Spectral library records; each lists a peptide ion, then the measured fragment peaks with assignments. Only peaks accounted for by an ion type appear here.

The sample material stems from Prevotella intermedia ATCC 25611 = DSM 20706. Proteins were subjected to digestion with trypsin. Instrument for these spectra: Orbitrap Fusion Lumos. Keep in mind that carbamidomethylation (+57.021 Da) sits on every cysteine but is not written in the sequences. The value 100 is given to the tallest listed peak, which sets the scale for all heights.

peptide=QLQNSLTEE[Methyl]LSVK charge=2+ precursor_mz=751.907
101.071 51 a1
129.102 37 y1-H2O
130.086 17 y1-NH3
147.113 50 y1
187.107 5 internal SV
197.128 85 internal LT-H2O
202.082 7 internal NS
213.087 5 internal TE-H2O
214.155 98 a2
215.139 7 internal LT
224.139 36 b2-H2O
225.123 38 b2-NH3
228.170 5 y2-H2O
231.098 5 internal TE
242.150 48 b2
243.109 16 internal QN
246.181 28 y2
312.130 8 internal QNS-H2O
326.171 6 internal LTE-H2O
330.141 9 internal QNS
333.213 67 y3
344.181 5 internal LTE
352.198 22 b3-H2O
353.182 49 b3-NH3
370.208 24 b3
374.155 19 internal TEE[Methyl]
446.297 33 y4
466.240 7 b4-H2O
467.225 9 b4-NH3
487.241 9 internal LTEE[Methyl]
553.273 8 b5-H2O
554.257 28 b5-NH3
589.355 39 y5
622.327 20 y11-H2O^2
666.357 7 b6-H2O
700.388 10 y6-H2O
718.398 37 y6
742.901 82 p-H2O^2
801.433 5 y7-H2O
819.445 100 y7
896.446 26 b8-H2O
932.528 48 y8
1001.554 5 y9-H2O
1019.560 58 y9
1039.502 21 b9-H2O
1115.584 7 y10-H2O
1116.575 18 y10-NH3
1133.602 74 y10
1152.583 8 b10-H2O
1239.614 9 b11-H2O
1243.650 10 y11-H2O
1244.637 31 y11-NH3
1261.660 52 y11
ID confidence: 90%